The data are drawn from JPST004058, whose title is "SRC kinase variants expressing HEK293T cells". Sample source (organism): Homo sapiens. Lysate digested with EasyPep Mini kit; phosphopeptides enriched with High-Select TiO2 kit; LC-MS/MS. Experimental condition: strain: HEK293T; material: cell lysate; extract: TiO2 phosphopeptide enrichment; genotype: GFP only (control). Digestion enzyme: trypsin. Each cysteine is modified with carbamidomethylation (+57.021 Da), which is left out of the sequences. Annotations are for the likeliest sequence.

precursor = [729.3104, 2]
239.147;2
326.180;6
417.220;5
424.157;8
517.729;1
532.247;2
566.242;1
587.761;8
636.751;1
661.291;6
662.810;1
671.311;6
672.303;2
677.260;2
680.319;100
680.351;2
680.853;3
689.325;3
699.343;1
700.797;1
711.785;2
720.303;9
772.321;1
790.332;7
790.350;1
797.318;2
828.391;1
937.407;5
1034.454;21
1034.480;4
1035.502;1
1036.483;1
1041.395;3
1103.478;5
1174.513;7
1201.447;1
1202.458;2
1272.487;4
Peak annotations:
417.220 → y3 +QNR
532.247 → y4 +D
661.291 → y5 +E
790.332 → y6 +E
937.407 → y7 +F
1034.454 → y8 +P
517.729 → y8++
1201.447 → y9 +S(+79.97)
1272.487 → y10 +A
636.751 → y10++
700.797 → y11++ +K
424.157 → b4
797.318 → b7 +PFE
1041.395 → b9 +ED
772.321 → y6-H2O
1103.478 → y9-H3PO4
1174.513 → y10-H3PO4
587.761 → y10-H3PO4++
239.147 → b3-H2O
326.180 → b4-H3PO4
699.343 → b7-H3PO4
828.391 → b8-H3PO4
680.319 → parent-H3PO4++
720.303 → parent-H2O++
Candidate: GKAS(+79.97)PFEEDQNR (almost certain, 99%)
Modified residues: phosphorylation on S4
Chemical formula: C57H89N18O25P
Taxon: Homo sapiens
Precursor neutral mass: 1456.606 Da